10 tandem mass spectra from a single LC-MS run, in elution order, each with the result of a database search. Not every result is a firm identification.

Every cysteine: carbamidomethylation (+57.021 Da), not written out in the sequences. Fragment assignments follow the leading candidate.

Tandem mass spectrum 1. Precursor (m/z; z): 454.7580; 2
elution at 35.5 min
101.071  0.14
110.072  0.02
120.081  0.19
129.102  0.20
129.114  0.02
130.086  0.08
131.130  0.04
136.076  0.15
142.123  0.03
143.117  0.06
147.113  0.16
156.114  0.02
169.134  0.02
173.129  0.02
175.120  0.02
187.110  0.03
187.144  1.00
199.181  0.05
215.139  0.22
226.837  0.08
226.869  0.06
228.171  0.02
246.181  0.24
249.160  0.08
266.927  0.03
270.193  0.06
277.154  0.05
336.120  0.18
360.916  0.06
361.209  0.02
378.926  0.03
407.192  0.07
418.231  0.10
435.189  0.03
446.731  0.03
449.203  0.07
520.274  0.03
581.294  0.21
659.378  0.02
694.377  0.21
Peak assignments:
* 147.113 = y(1)
* 361.209 = y(3)
* 418.231 = y(4)
* 581.294 = y(5)
* 694.377 = y(6)
* 215.139 = b(2)
* 129.102 = y(1)-H2O
* 130.086 = y(1)-NH3
* 187.144 = a(2)
* 249.160 = int. IY-CO
* 277.154 = int. IY
* 435.189 = int. YGVN[Deamidated]
* 136.076 = Y immonium
Likeliest peptide: TLIYGVN[Deamidated]K, 0.95

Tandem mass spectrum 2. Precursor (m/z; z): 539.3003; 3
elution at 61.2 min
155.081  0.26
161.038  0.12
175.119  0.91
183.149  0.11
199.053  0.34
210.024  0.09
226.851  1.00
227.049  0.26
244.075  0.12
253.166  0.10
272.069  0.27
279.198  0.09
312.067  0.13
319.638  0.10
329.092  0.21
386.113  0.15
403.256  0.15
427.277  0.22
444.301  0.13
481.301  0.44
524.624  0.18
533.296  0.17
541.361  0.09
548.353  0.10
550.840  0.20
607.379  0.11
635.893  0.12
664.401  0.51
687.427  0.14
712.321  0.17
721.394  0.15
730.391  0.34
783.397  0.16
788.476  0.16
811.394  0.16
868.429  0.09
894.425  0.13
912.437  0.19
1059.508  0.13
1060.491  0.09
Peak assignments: no ion series assigned
Likeliest peptide: not identified

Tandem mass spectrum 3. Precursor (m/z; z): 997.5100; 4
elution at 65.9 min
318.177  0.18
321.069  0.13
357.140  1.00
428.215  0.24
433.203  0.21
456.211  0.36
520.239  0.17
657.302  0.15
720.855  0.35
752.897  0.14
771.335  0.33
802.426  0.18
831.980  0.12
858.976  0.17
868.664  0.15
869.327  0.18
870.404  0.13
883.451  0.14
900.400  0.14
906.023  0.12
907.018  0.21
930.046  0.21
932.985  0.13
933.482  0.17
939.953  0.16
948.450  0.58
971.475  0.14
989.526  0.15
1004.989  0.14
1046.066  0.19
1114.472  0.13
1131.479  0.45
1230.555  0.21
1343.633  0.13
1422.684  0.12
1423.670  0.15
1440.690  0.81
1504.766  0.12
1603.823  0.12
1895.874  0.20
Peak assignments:
* 318.177 = y(3)
* 433.203 = y(4)
* 520.239 = y(5)
* 657.302 = y(6)
* 771.335 = y(7)
* 870.404 = y(8)
* 1131.479 = y(10)
* 1230.555 = y(11)
* 1343.633 = y(12)
* 1440.690 = y(13)
* 720.855 = y(13)^2+
* 1895.874 = y(18)
* 948.450 = y(18)^2+
* 1004.989 = y(19)^2+
* 883.451 = b(16)^2+
* 932.985 = b(17)^2+
* 989.526 = b(18)^2+
* 1046.066 = b(19)^2+
* 1114.472 = y(10)-NH3
* 1422.684 = y(13)-H2O
* 1423.670 = y(13)-NH3
* 939.953 = y(18)-NH3^2+
* 357.140 = int. PSGD
* 456.211 = int. PSGDV
* 933.482 = b(17)^2+ iso1
Likeliest peptide: NFPSVLREGKYTASSQVLLPSGDVPLVCTVNHSN[Deamidated]GNK with an M+1 precursor, 0.85

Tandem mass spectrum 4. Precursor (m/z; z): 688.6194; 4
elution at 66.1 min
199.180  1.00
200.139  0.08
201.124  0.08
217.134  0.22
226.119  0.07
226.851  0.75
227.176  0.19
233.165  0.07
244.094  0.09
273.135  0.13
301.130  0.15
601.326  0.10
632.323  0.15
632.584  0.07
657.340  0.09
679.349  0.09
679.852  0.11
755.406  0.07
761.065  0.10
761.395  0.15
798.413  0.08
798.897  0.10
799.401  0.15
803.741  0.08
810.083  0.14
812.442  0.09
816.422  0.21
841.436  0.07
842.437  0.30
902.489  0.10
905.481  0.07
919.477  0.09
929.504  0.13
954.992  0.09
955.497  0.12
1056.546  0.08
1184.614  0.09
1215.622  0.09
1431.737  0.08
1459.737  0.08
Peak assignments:
* 816.422 = y(9)
* 929.504 = y(10)
* 761.065 = y(22)^3+
* 810.083 = y(23)^3+
* 842.437 = y(24)^3+
* 227.176 = b(2)
* 798.413 = y(9)-H2O
* 799.401 = y(9)-NH3
* 199.180 = a(2)
* 200.139 = int. AK
* 244.094 = int. GEG
* 761.395 = y(22)^3+ iso1
Likeliest peptide: IIPFN[Deamidated]RIAIGEGQQFHLGAAKQAGDV, 0.35; else IIPFNRIAIGEGQQ[Deamidated]FHLGAAKQAGDV, 0.05; else IIPFNRIAIGEGQ[Deamidated]QFHLGAAKQAGDV, 0.05
Positional isomers that this scan does not fully resolve.

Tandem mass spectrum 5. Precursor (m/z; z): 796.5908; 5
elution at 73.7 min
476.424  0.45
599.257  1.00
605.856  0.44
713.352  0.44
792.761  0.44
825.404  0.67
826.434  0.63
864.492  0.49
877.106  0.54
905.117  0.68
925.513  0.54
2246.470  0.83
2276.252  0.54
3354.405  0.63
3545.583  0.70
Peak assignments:
* 599.257 = y(4)
* 713.352 = b(6)
* 826.434 = b(7)
* 925.513 = b(8)
Likeliest peptide: RGEQELLVPMSSAYPDRVSFHLDALAPGDGGLYTCR with an M+1 precursor, 0.60

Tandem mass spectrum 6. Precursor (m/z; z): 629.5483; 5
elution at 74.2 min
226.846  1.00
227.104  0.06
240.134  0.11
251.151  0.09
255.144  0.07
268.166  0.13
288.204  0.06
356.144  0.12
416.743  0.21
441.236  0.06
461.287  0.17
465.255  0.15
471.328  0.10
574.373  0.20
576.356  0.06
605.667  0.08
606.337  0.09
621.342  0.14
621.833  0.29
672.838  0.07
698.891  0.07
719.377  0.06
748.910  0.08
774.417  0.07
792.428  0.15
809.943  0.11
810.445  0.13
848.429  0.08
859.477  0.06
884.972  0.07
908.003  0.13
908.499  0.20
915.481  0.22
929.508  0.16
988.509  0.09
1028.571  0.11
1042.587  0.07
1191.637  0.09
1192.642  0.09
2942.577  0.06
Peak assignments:
* 471.328 = y(4)
* 915.481 = y(9)
* 1028.571 = y(10)
* 1191.637 = y(11)
* 774.417 = y(14)^2+
* 809.943 = y(15)^2+
* 859.477 = y(16)^2+
* 908.003 = y(17)^2+
* 605.667 = y(17)^3+
* 1192.642 = y(22)^2+
* 255.144 = a(3)
* 268.166 = int. PVA
* 356.144 = int. PEE
* 441.236 = int. ELTP
* 461.287 = int. PILH
* 574.373 = int. PILHI
* 810.445 = y(15)^2+ iso1
* 908.499 = y(17)^2+ iso1
Likeliest peptide: ANPILHIPEELTPVAVEKYLGGTDNPVKK with an M+1 precursor, 0.80; else AN[Deamidated]PILHIPEELTPVAVEKYLGGTDNPVKK, 0.10
The extra dalton could be deamidation or an isotope peak.

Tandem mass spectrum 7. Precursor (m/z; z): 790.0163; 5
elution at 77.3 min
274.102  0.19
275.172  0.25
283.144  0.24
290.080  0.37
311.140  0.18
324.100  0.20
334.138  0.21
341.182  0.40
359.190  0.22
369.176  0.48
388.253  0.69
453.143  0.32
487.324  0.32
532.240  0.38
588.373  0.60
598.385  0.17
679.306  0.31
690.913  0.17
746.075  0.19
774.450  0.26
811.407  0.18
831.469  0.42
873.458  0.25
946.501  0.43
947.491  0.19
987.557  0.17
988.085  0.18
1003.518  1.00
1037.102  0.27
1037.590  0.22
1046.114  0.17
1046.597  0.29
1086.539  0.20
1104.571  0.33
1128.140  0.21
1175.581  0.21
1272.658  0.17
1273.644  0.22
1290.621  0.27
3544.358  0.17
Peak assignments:
* 275.172 = y(2)
* 388.253 = y(3)
* 487.324 = y(4)
* 588.373 = y(5)
* 774.450 = y(6)
* 831.469 = y(7)
* 946.501 = y(8)
* 1003.518 = y(9)
* 1104.571 = y(10)
* 1290.621 = y(12)
* 274.102 = b(3)
* 1046.114 = b(18)^2+
* 1086.539 = y(10)-H2O
* 369.176 = b(4)-H2O
* 532.240 = b(5)-H2O
* 679.306 = b(6)-H2O
* 987.557 = b(17)-H2O^2+
* 1037.102 = b(18)-H2O^2+
* 1037.590 = b(18)-NH3^2+
* 283.144 = int. YF-CO
* 290.080 = int. CE
* 311.140 = int. YF
* 324.100 = int. YC
* 453.143 = int. YCE
Likeliest peptide: ESGLYFIKPLKAKQQFLVYCEIDATGN[Deamidated]GWTVLQK, 0.90

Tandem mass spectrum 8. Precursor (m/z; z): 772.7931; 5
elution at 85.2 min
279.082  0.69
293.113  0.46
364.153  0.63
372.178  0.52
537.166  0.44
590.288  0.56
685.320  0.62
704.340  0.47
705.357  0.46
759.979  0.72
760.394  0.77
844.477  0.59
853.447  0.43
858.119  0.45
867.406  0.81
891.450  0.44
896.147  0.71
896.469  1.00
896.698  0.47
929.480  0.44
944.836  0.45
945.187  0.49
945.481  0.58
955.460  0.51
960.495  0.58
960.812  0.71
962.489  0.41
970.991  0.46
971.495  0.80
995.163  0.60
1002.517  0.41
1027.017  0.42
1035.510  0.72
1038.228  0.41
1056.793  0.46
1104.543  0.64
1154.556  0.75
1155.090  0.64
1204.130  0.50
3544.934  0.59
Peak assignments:
* 590.288 = y(5)
* 704.340 = y(6)
* 867.406 = y(7)
* 970.991 = y(16)^2+
* 1035.510 = y(17)^2+
* 1154.556 = y(19)^2+
* 279.082 = b(2)
* 537.166 = b(4)
* 960.495 = b(24)^3+
* 962.489 = y(16)-NH3^2+
* 1027.017 = y(17)-NH3^2+
* 685.320 = b(6)-CH4SO
* 372.178 = int. EEI
* 971.495 = y(16)^2+ iso1
Likeliest peptide: M[Oxidation]MEEIVKYEALVVTHESTIRFLQDIYNSNNQK with an M+1 precursor, 0.55; else MM[Oxidation]EEIVKYEALVVTHESTIRFLQDIYNSNNQK with an M+1 precursor, 0.35
Positional isomers that this scan does not fully resolve.

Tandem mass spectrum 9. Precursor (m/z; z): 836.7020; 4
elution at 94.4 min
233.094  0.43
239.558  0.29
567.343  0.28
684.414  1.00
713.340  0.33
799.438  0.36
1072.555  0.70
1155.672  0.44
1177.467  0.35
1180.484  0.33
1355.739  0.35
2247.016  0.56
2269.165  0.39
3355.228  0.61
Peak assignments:
* 684.414 = y(7)
* 799.438 = y(8)
* 1072.555 = y(10)
* 1355.739 = y(13)
* 233.094 = b(2)
Likeliest peptide: MTMDSAGLLLLTSPDKVTIGLLSWDGPGKGLR with an M+1 precursor, 0.60

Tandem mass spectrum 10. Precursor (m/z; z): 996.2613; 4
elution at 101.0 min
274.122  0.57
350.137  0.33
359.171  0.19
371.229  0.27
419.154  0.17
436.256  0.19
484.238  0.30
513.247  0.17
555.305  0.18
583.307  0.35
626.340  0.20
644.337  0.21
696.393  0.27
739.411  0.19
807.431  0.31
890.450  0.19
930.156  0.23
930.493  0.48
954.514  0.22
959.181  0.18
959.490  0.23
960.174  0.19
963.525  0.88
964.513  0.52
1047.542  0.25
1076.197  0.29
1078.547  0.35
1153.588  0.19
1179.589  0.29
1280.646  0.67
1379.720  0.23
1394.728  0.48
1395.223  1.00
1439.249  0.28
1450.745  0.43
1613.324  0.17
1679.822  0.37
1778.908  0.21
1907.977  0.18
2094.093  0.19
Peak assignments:
* 807.431 = y(7)
* 963.525 = y(9)
* 1078.547 = y(10)
* 1179.589 = y(11)
* 1280.646 = y(12)
* 1379.720 = y(13)
* 1450.745 = y(14)
* 890.450 = y(17)^2+
* 1907.977 = y(18)
* 1047.542 = y(19)^2+
* 1153.588 = y(21)^2+
* 1395.223 = y(26)^2+
* 930.493 = y(26)^3+
* 1613.324 = y(30)^2+
* 371.229 = b(4)
* 644.337 = b(6)
* 959.490 = b(9)
* 513.247 = b(5)-H2O
* 626.340 = b(6)-H2O
* 739.411 = b(7)-H2O
* 274.122 = int. CL
* 350.137 = int. SDF
* 484.238 = int. PSGLE
* 583.307 = int. PSGLEV
Likeliest peptide: ATVVCLISDFSPSGLEVIWKVN[Deamidated]DAVTTDGVQTTRSSK, 0.25; else ATVVCLISDFSPSGLEVIWKVNDAVTTDGVQTTRSSK with an M+1 precursor, 0.25
The extra dalton could be deamidation or an isotope peak.

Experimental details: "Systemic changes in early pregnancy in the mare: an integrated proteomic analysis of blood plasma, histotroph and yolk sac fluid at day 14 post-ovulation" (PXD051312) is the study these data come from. Taxon: Equus caballus. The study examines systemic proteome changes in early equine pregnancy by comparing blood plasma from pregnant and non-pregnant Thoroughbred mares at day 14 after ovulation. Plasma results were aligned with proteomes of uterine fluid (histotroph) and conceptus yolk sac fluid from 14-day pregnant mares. Conditions of this sample: health: non-pregnant; time: day 14 post-ovulation. Digested with trypsin. Fragmentation = HCD.